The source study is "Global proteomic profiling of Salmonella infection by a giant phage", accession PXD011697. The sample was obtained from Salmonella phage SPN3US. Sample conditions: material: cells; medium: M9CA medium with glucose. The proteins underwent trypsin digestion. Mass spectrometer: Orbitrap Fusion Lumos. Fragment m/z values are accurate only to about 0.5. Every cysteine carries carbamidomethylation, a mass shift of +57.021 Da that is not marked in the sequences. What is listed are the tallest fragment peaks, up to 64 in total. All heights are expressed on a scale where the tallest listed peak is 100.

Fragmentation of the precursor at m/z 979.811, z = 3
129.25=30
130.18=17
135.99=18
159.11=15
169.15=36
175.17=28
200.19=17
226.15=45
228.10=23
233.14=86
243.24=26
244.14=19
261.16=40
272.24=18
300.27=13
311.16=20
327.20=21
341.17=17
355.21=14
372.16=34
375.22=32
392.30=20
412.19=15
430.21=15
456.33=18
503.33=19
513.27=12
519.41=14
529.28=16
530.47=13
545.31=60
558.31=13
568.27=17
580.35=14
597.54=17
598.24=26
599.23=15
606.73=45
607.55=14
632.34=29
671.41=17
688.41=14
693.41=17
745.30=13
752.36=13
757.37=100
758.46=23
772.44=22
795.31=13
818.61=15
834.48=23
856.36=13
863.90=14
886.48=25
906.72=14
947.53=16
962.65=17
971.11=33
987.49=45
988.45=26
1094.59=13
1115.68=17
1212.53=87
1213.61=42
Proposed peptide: M[+15.9949]INQEIFKDKWLYPQTEPDQQNR
Chance of being right: 0.99
Modifications: oxidation on M1
Calculated monoisotopic mass: 2936.4127 Da
Bonds covered: 13 of 22
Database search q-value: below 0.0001
Source protein: Uncharacterized protein (SPN3US_0029, G5DEC2)
Species: Salmonella phage
Residues the ladder does not order: M1-I2, I6-D9, K10-L12, P18-D19, Q20-N22
Ion assignments:
mz,ion
135.99,imm. Y
159.11,imm. W
175.17,y1
233.14,a2
261.16,b2
375.22,b3
503.33,b4
545.31,y4
558.31,y9++
568.27,b9++
606.73,y10++
632.34,b5
688.41,y11++
745.30,b6 or y12++
757.37,y6
758.46,y6 13C
886.48,y7
987.49,y8
988.45,y8 13C
1115.68,y9
1212.53,y10
1213.61,y10 13C